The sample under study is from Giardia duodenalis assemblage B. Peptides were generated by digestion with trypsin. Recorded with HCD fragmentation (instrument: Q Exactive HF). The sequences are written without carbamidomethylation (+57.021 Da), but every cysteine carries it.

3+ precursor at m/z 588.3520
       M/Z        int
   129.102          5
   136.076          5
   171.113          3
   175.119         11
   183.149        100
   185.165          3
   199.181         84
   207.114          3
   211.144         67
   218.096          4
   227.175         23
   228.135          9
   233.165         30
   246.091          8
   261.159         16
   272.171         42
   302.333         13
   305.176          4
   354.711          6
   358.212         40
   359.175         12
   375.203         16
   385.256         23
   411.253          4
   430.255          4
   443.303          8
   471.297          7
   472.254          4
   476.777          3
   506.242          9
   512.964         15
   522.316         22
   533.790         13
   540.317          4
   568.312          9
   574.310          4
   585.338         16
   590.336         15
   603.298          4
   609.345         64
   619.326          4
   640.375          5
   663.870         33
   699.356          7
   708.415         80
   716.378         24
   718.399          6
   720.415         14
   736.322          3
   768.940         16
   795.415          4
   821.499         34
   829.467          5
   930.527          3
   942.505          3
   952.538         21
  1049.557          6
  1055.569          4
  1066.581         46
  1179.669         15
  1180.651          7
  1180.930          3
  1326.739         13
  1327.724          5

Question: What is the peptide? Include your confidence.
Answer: {"LLPLFINMIVSHLPR": 0.99}

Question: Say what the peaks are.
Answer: 175.119 = y(1); 183.149 = int(LP-CO); 199.181 = a(2); 211.144 = int(LP); 218.096 = int(NM-CO); 227.175 = b(2); 228.135 = int(IN); 233.165 = int(LF-CO); 246.091 = int(NM); 261.159 = int(LF); 272.171 = y(2); 305.176 = y(5)²⁺; 354.711 = y(6)²⁺; 358.212 = int(PLF); 359.175 = int(INM); 375.203 = int(FIN); 385.256 = y(3); 411.253 = y(7)²⁺; 471.297 = int(LPLF); 476.777 = y(8)²⁺; 506.242 = int(FINM); 512.964 = y(13)³⁺; 522.316 = y(4); 533.790 = y(9)²⁺; 585.338 = int(PLFIN); 590.336 = y(10)²⁺; 609.345 = y(5); 663.870 = y(11)²⁺; 708.415 = y(6); 716.378 = int(PLFINM); 720.415 = y(12)²⁺; 768.940 = y(13)²⁺; 821.499 = y(7); 952.538 = y(8); 1049.557 = y(9)-NH3; 1066.581 = y(9); 1179.669 = y(10); 1326.739 = y(11)